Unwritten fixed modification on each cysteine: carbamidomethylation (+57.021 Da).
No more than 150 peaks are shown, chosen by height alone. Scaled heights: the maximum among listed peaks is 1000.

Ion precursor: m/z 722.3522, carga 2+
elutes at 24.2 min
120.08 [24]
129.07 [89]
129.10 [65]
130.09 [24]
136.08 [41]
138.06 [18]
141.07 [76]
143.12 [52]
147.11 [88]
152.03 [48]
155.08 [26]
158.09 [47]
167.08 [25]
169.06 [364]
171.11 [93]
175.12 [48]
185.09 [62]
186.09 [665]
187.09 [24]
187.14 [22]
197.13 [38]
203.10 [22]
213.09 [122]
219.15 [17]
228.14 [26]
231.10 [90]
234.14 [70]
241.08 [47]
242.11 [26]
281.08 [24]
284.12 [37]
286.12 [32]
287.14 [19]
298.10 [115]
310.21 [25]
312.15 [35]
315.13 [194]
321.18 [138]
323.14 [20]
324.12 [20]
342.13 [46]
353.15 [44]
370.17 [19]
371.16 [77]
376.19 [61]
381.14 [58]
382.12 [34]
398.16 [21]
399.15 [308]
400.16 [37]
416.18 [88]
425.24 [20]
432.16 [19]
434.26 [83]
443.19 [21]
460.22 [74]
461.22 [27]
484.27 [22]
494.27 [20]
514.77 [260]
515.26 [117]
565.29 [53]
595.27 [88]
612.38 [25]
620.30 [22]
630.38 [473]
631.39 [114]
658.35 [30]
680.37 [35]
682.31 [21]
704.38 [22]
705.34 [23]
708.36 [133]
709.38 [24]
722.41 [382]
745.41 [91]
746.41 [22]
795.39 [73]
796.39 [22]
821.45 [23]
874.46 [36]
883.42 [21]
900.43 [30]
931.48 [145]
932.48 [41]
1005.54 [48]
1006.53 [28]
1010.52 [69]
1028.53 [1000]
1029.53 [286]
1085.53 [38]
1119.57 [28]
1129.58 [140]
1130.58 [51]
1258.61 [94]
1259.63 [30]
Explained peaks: y1 +K at 147.11 | y2 +S at 234.14 | y3 +S at 321.18 | y4 +L at 434.26 | y6 +PV at 630.38 | y7 +D at 745.41 | y8 +E at 874.46 | y9 +G at 931.48 | y10 +P at 1028.53 | y10++ at 514.77 | y11 +T at 1129.58 | y11++ at 565.29 | y12 +E at 1258.61 | b2 +GQ at 186.09 | b3 +E at 315.13 | b4 +T at 416.18 | y1-H2O at 129.10 | y1-NH3 at 130.09 | y6-H2O at 612.38 | y10-H2O at 1010.52 | b2-NH3 at 169.06 | b3-NH3 at 298.10 | b4-H2O at 398.16 | b4-NH3 at 399.15 | a2 at 158.09 | a3 at 287.14 | int. PG at 155.08 | int. DP-CO at 185.09 | int. PV at 197.13 | int. ET-CO at 203.10 | int. DP at 213.09 | int. ET at 231.10 | int. PGE at 284.12 | int. PVL at 310.21 | int. DPV at 312.15 | int. EDP at 342.13 | int. DPVL at 425.24 | int. PGEDPV at 595.27 | b2 isotope at 187.09 | b4-NH3 isotope at 400.16 | y10++ isotope at 515.26 | y6 isotope at 631.39 | y7 isotope at 746.41 | y9 isotope at 932.48 | y10 isotope at 1029.53 | y11 isotope at 1130.58
Best hit: GQETPGEDPVLSSK
Estimated confidence: 0.99
Modifications: none | Elemental formula: C60H98N16O25 | Precursor error: +0.7 ppm | Intensity explained: 73% | Cleavages seen: 11 of 13 | Stretches of unproven order: G1-Q2, P9-V10

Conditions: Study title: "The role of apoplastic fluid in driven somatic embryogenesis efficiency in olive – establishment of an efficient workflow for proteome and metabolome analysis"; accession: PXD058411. Source organism: Olea europaea subsp. europaea. Sample details: strain: cultivar Galega vulgar, embryogenic line; material: conditioned culture medium (secretome). For digestion, trypsin was used. Instrument = Orbitrap Exploris 240.